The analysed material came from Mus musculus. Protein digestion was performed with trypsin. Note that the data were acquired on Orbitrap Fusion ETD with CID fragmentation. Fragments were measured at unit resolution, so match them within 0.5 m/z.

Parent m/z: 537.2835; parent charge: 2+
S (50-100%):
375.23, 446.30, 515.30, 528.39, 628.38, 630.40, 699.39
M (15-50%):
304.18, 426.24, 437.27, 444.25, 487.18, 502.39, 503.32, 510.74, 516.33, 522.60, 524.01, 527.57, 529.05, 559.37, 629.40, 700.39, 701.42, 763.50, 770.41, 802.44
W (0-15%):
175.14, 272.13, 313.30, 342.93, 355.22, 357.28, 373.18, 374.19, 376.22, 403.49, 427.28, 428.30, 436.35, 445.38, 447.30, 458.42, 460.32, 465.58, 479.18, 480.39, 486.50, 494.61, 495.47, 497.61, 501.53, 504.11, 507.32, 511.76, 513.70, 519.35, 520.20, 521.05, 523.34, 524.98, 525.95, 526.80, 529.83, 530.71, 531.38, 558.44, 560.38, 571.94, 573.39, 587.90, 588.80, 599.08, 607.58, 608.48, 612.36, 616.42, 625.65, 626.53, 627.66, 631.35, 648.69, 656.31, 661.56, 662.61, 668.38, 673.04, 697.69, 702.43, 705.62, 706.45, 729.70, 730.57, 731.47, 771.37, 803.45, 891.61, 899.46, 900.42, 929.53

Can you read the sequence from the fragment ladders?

The precursor sits at m/z 537.2835 with charge 2+, so the neutral mass is 1072.552 Da.

y ladder, read from the C-terminal end, beginning with water plus a proton (19.018):
y1 175.14: +156.12 = R
y2 304.18: +129.04 = E
y3 375.23: +71.05 = A
y4 446.30: +71.07 = A
y5 559.37: +113.07 = L/I
y6 630.40: +71.03 = A
y7 701.42: +71.02 = A
y8 802.44: +101.02 = T
Gap between the last y ion and the whole peptide (MH+): 271.12 = possibly D + R

Take a proton (1.007) as the start and read the b series from the N-terminus:
b2 272.13: +271.12 = possibly D + R
b3 373.18: +101.05 = T
b4 444.25: +71.07 = A
b5 515.30: +71.05 = A
b6 628.38: +113.08 = L/I
b7 699.39: +71.01 = A
b8 770.41: +71.02 = A
b9 899.46: +129.05 = E
From the last b ion up to MH+ less water: 156.09 = R

Result: {271.12}TAALAAER, incomplete where a mass is shown. L = Leu or Ile.

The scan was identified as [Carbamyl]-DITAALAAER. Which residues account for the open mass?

- [Carbamyl]-DI: calculated 271.117, observed 271.12
Total: 1072.551 Da calculated, 1072.552 Da from the precursor.

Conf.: probable
Fragment matches: y4 446.30, b7 699.39, y3 375.23, b6 628.38, b5 515.30, parent-H2O^2+ 528.39, y6 630.40, y2 304.18, b8 770.41, y5 559.37, b4-H2O 426.24, b4 444.25, y7 701.42, b5 isotope 516.33, y8 802.44, b7 isotope 700.39, b6 isotope 629.40, y6 isotope 631.35, b9 899.46, b3 373.18, b8 isotope 771.37, y4 isotope 447.30, y3 isotope 376.22, y7 isotope 702.43, b2 272.13, y5 isotope 560.38, y3-H2O 357.28, y4-H2O 428.30, y8 isotope 803.45, y1 175.14, b4-H2O isotope 427.28, b4 isotope 445.38, b9 isotope 900.42, b3-H2O 355.22, y6-H2O 612.36